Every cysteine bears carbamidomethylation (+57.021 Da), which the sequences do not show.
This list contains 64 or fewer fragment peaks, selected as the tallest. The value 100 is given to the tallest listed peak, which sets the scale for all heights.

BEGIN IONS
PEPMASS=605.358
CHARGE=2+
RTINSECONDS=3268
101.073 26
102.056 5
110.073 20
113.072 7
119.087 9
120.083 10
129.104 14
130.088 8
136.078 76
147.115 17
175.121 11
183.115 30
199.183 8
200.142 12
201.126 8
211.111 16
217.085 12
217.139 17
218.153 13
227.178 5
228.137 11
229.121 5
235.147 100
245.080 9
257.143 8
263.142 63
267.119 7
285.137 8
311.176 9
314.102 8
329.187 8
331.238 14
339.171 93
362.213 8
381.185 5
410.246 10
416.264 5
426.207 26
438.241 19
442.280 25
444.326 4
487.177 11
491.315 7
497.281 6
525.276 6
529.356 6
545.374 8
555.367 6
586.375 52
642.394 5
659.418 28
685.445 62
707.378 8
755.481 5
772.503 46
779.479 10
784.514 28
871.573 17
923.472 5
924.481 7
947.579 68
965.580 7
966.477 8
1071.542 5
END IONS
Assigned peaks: 175.121 = y1 +R, 416.264 = y3 +QL, 529.356 = y4 +I, 586.375 = y5 +G, 685.445 = y6 +V, 784.514 = y7 +V, 947.579 = y8 +Y, 263.142 = b2 +YV, 426.207 = b3 +Y, 525.276 = b4 +V, 235.147 = a2, 497.281 = a4, 362.213 = VYV internal, 101.073 = immonium Q, 136.078 = immonium Y
Top candidate: YVYVVGIQLR
Assignment confidence: probable
Mods: none | Calculated mass: 1208.6917 Da | Matched intensity: 46% | Cleavages seen: 7 of 9 | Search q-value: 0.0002 | Source protein: DUF916 and DUF3324 domain-containing protein (RAK27_13030, A0AAW9K1H4) | Species: Carnobacterium maltaromaticum | Observed mass: 1208.701 Da | Residues whose order the peaks leave open: Y1-V2, Q8-L9

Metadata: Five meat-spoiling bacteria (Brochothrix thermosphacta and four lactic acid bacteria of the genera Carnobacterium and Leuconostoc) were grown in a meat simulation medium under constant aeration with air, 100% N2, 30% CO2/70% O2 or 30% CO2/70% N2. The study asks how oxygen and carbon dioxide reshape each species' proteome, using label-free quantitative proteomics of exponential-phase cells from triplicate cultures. Sample details: material: bacterial cells; medium: meat simulation medium; time: exponential growth phase. The peptides result from digestion with trypsin. The peptide ions were fragmented by HCD; the mass spectrometer was Q Exactive HF-X.